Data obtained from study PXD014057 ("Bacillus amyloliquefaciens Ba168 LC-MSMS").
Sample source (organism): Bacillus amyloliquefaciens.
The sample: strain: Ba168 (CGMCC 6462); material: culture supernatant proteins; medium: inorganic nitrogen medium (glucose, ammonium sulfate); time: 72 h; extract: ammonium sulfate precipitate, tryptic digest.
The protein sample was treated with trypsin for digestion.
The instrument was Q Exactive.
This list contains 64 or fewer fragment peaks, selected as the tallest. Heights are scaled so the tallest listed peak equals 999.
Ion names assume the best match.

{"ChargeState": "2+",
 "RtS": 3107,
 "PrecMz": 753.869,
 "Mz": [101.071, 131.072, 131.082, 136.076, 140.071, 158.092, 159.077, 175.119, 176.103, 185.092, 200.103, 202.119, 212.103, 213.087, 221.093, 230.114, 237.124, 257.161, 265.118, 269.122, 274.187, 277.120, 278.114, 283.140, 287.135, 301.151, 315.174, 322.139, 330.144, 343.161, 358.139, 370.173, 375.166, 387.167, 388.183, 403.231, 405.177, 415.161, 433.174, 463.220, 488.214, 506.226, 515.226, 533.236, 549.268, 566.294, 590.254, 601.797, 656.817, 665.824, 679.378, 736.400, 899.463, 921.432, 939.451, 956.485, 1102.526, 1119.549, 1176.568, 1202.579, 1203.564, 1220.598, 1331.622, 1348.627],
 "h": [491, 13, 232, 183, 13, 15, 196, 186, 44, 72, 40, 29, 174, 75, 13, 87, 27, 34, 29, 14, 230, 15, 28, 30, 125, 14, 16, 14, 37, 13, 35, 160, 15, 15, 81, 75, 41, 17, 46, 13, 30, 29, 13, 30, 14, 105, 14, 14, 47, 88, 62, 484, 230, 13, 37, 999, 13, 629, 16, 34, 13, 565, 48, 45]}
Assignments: 956.485 [y8], 1119.549 [y9], 1220.598 [y10], 101.071 [immonium Q], 736.400 [y6], 131.082 [a2], 274.187 [y2], 899.463 [y7], 159.077 [b2], 175.119 [y1], 136.076 [immonium Y], 212.103 [int QT-H2O], 370.173 [b4-H2O], 287.135 [b3], 566.294 [y4], 665.824 [y11-H2O++], 230.114 [int QT], 388.183 [b4], 403.231 [y3], 679.378 [y5], 1331.622 [y11-NH3], 200.103 [int AQ], 939.451 [y8-NH3], 257.161 [y2-NH3], 1202.579 [y10-H2O], 283.140 [int AQT-H2O], 533.236 [b5-H2O], 265.118 [int TY], 202.119 [int QT-CO], 278.114 [int GYG], 237.124 [int TY-CO], 158.092 [y1-NH3], 301.151 [int AQT], 549.268 [y4-NH3], 590.254 [b6-H2O], 601.797 [y10-H2O++], 322.139 [int TYG], 269.122 [b3-H2O], 1102.526 [y9-NH3], 221.093 [int YG], 1203.564 [y10-NH3], 463.220 [int GLYE]
Rank 1: SAQTYGYGLYEVR
Estimated confidence: good, 90%
Alternative assignments: n/a
Elemental formula: C68H99N17O22 | Theoretical neutral mass: 1505.7151 Da | Matched intensity: 90% | Backbone bonds with an ion: 11 of 12 | Residues the ladder does not order: S1-A2